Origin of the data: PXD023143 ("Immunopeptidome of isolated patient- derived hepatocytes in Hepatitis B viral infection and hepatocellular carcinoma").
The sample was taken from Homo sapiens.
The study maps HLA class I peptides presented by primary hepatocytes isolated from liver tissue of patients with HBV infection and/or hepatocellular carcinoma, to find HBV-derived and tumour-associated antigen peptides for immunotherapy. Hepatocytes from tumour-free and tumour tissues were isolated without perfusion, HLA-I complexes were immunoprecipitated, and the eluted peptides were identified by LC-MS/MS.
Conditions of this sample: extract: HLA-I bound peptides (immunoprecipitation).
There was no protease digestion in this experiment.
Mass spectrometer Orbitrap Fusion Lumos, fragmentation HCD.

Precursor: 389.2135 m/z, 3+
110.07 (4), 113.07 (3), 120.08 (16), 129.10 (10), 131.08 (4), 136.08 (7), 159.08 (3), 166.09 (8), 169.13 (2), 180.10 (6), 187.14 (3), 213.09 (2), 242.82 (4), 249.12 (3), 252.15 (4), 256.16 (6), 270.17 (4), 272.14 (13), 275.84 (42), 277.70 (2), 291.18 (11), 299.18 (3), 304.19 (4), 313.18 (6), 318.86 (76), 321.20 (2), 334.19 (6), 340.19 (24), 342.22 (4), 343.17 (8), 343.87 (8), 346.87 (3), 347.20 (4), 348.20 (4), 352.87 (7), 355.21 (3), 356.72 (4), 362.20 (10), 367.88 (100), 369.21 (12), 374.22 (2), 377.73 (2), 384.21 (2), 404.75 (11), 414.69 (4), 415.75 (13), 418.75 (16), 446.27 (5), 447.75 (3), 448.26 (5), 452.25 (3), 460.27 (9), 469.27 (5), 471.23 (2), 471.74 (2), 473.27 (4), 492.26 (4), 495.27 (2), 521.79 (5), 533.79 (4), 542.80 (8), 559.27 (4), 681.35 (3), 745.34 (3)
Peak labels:
m/z 166.09: y1 +F
m/z 447.75: y7++
m/z 272.14: b2 +RD
m/z 343.17: b3 +A
m/z 377.73: b6++ +VRR
m/z 249.12: y2-CH4SO
m/z 415.75: y7-CH4SO++
m/z 369.21: b6-NH3++
m/z 418.75: b7-NH3++
m/z 492.26: b8-NH3++
m/z 367.88: precursor-CH4SO+++
m/z 120.08: immonium F
Best candidate: RDAVRRVM[+15.9949]F
Confidence: 0.90
Runners-up: none in contention
Modified residues: oxidation on M8 | Molecular formula: C49H84N18O13S | Calculated monoisotopic mass: 1164.6186 Da | Bonds covered: 4 of 8 | Residues whose order the peaks leave open: R1-D2, V4-R6, V7-M8